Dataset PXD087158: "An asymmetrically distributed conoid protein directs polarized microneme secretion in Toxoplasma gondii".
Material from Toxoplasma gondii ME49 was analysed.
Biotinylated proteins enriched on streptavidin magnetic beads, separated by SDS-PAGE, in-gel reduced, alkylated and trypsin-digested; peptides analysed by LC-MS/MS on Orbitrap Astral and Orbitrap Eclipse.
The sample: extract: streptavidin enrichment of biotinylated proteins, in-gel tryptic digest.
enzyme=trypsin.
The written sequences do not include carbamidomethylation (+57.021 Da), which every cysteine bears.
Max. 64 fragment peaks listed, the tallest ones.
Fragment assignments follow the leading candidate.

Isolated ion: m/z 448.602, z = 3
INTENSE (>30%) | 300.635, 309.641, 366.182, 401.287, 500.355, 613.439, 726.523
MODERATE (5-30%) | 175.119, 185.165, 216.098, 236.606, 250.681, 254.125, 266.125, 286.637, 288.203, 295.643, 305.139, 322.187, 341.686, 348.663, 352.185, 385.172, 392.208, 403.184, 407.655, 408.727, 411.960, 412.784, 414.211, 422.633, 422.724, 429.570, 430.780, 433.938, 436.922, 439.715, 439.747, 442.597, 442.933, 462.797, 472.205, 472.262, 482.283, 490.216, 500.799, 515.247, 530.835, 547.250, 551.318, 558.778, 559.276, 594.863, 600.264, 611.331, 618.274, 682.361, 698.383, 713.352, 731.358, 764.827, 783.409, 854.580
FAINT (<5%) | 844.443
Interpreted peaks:
  175.119 y1+
  288.203 y2+
  401.287 y3+
  500.355 y4+
  250.681 y4++
  613.439 y5+
  726.523 y6+
  854.580 y7+
  266.125 b2+
  403.184 b3+
  490.216 b4+
  618.274 b5+
  309.641 b5++
  731.358 b6+
  366.182 b6++
  844.443 b7+
  422.724 b7++
  472.262 b8++
  462.797 y8-NH3++
  530.835 y9-H2O++
  594.863 y10-H2O++
  385.172 b3-H2O+
  472.205 b4-H2O+
  236.606 b4-H2O++
  600.264 b5-H2O+
  300.635 b5-H2O++
  713.352 b6-H2O+
  414.211 b7-NH3++
  442.597 parent-H2O+++
  216.098 int. SQ
  442.933 parent-H2O+++ 13C
Ranking:
#1 HQHSQLLVLLR (very high, 99%)
PTMs: none; Elemental formula: C60H102N20O15; Calculated mass: 1342.7834 Da; Share of listed intensity explained: 71%; Cleavages seen: 9 of 10; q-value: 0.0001; Protein match: AP2 domain transcription factor AP2IV-5 (AP2IV5, A0A125YK17); Residues: 870-880; Taxon: Toxoplasma gondii; Measured neutral mass: 1342.784 Da